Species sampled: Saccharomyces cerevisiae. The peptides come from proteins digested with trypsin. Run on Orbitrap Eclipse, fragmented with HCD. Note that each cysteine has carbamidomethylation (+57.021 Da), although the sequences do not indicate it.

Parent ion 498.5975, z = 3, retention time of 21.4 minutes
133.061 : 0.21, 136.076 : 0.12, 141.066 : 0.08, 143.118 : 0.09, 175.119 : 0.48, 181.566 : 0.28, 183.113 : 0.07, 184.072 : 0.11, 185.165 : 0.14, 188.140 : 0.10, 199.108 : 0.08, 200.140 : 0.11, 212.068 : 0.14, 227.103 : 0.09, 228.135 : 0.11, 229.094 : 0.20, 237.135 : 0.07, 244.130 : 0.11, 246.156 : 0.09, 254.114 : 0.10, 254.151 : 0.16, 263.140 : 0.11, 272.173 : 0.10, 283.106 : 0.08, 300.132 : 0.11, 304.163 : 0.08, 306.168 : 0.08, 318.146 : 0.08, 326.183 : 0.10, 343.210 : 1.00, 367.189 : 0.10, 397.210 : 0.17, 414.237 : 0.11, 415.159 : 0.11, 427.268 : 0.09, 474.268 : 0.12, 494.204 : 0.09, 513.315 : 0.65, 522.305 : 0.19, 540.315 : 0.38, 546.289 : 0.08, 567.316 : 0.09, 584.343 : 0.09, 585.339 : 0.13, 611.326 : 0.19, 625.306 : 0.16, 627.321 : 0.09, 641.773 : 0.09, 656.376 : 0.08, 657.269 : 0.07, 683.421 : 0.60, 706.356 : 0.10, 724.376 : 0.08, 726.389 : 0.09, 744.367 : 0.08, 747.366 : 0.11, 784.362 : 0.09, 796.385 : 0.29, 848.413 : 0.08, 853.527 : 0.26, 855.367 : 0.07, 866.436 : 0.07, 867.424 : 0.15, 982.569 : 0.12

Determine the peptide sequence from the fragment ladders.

Precursor m/z 498.5975, charge 3+, neutral mass 1492.771 Da.

y series (read from the C-terminus; start 19.018, water plus a proton):
y1 175.119: +156.101 = R
y2 246.156: +71.037 = A
y3 343.210: +97.054 = P
y ion 513.315: +170.105 = perhaps A + V, or G + L/I (order unknown)
y ion 683.421: +170.106 = perhaps A + V, or G + L/I (order unknown)
y ion 853.527: +170.106 = perhaps A + V, or G + L/I (order unknown)
y ion 982.569: +129.042 = E
Beyond the last y ion, up to the whole peptide (MH+): 511.21 = unidentified residues

Series: b; read from: N-terminus; start: a proton (1.007):
b2 229.094: +228.087 = perhaps M + P, or N + N (order unknown)
b3 300.132: +71.038 = A
b4 415.159: +115.027 = D

From b 415.159, y 982.569 and the neutral mass: 97.06 = P

From these steps alone: <gap 228.087>ADPE<gap 170.106><gap 170.106><gap 170.105>PAR.

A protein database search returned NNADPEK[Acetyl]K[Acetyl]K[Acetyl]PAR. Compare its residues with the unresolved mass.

NN accounts for the 228.087 gap (calc. 228.086).
K[Acetyl] accounts for the 170.106 gap (calc. 170.106).
K[Acetyl] accounts for the 170.106 gap (calc. 170.106).
K[Acetyl] accounts for the 170.105 gap (calc. 170.106).
Peptide mass: 1492.763 Da (calculated).

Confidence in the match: 90%
Assignments: {"y1 +R": 175.119, "y2 +A": 246.156, "y3 +P": 343.210, "y4 +K[Acetyl]": 513.315, "y5 +K[Acetyl]": 683.421, "y6 +K[Acetyl]": 853.527, "y6²⁺": 427.268, "y7 +E": 982.569, "y8²⁺ +P": 540.315, "b2 +NN": 229.094, "b3 +A": 300.132, "b4 +D": 415.159, "y3-NH3": 326.183, "b2-NH3": 212.068, "b3-NH3": 283.106, "b5-H2O": 494.204, "internal PE-CO": 199.108, "internal PE": 227.103, "internal PEK[Acetyl]": 397.210, "internal PEK[Acetyl]K[Acetyl]": 567.316, "immonium K(ac)": 143.118}